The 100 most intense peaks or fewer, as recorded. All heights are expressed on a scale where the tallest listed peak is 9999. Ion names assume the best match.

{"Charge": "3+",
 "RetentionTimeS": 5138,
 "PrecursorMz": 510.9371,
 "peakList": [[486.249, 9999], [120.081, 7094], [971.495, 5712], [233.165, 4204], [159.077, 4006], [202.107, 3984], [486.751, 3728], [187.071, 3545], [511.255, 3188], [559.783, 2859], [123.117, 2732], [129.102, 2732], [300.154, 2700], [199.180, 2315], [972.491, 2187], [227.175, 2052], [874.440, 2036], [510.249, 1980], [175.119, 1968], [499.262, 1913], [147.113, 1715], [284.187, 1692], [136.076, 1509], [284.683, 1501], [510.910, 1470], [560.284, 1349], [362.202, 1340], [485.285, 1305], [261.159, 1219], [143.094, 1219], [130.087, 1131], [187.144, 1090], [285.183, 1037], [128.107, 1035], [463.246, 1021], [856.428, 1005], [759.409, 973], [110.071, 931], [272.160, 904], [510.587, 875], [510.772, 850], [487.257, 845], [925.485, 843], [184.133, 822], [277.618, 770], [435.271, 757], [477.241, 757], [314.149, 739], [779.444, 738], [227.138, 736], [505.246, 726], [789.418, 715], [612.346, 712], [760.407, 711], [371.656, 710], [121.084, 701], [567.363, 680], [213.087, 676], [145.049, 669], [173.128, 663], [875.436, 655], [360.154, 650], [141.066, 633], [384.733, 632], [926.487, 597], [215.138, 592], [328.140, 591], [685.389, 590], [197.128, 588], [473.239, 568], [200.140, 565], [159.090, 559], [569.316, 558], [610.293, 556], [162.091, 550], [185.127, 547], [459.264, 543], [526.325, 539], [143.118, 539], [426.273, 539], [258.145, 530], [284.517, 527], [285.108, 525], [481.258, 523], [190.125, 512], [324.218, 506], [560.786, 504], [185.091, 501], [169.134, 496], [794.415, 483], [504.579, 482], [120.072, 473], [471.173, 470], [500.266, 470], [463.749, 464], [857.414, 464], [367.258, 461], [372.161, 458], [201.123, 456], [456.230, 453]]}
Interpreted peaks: 486.25 y8++ | 120.08 F immonium | 971.50 y8 | 233.17 internal-LF-CO | 159.08 a2 | 486.75 y8++ iso1 | 187.07 b2 | 559.78 y9++ | 129.10 y1-H2O | 300.15 b3 | 199.18 internal-IL-CO | 972.49 y8 iso1 | 227.18 internal-IL | 874.44 y7 | 499.26 y4 | 147.11 y1 | 560.28 y9++ iso1 | 362.20 y3 | 261.16 internal-LF | 130.09 y1-NH3 | 856.43 y7-H2O | 759.41 y6 | 110.07 H immonium | 272.16 a3 | 487.26 y8++ iso2 | 477.24 y8-H2O++ | 612.35 y5 | 760.41 y6 iso1 | 121.08 F immonium iso1 | 213.09 internal-PS[Formyl] | 360.15 internal-FPS[Formyl] | 473.24 internal-LFPS[Formyl] | 610.29 internal-PS[Formyl]FIH | 185.13 internal-AI | 258.15 y2-NH3 | 560.79 y9++ iso2 | 185.09 internal-PS[Formyl]-CO | 500.27 y4 iso1 | 857.41 y7-NH3
Candidates:
- DAILFPS[Formyl]FIHSQK [0.45]
- DALLFPS[Formyl]FIHSQK [0.45]
The I/L forms fit the peaks equally well.
Neutral mass: 1529.789 Da

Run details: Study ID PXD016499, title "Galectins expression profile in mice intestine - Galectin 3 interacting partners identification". Taxonomy: Mus musculus. Cleavage enzyme: trypsin. Dissociation method: HCD.